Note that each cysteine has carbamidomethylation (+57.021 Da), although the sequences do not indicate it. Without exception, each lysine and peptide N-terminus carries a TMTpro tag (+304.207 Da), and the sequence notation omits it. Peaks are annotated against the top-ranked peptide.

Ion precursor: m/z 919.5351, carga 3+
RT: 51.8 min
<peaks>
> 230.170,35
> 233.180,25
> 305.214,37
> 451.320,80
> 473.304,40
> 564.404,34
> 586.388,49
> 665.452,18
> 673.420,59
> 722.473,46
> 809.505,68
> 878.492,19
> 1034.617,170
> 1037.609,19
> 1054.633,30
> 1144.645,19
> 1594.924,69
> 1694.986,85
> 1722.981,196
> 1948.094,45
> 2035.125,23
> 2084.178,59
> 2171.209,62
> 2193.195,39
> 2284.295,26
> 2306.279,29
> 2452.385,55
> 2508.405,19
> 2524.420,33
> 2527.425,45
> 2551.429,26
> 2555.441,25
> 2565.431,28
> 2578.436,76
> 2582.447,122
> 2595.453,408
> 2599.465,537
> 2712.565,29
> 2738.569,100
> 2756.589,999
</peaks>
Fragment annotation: intact tag = 305.214, y1 = 451.320, b2 = 473.304, y2 = 564.404, b3 = 586.388, y3 = 665.452, b4 = 673.420, y4 = 722.473, y5 = 809.505, y7 = 1034.617, b7-NH3 = 1037.609, b7 = 1054.633, b12 = 1594.924, a13 = 1694.986, b13 = 1722.981, b15 = 1948.094, b16 = 2035.125, y16 = 2084.178, y17 = 2171.209, b18 = 2193.195, y18 = 2284.295, b19 = 2306.279, p = 2756.589
Possible identities:
#1 PALSPQRPLTTQQPQSGTLK - 0.99
Mods: only the fixed ones | Formula: C109[13C]14H208N30[15N]4O36 | Theoretical neutral mass: 2755.5842 Da | Precursor mass error: -0.2 ppm | Intensity explained: 59% | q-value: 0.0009 | Source protein: Synapsin-2 (Syn2, Q63537) | Species: Rattus norvegicus | Specificity: one end was not made by the enzyme

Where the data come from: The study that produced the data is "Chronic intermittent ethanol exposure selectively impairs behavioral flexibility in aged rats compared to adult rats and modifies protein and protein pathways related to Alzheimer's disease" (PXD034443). Source organism: Rattus norvegicus. Sample details: material: hippocampus; time: aged (70 weeks old at start); tmt mix: ethanol gavage and water gavage rats; fraction: 15. Cleavage enzyme: trypsin. Analysis was carried out on Q Exactive HF.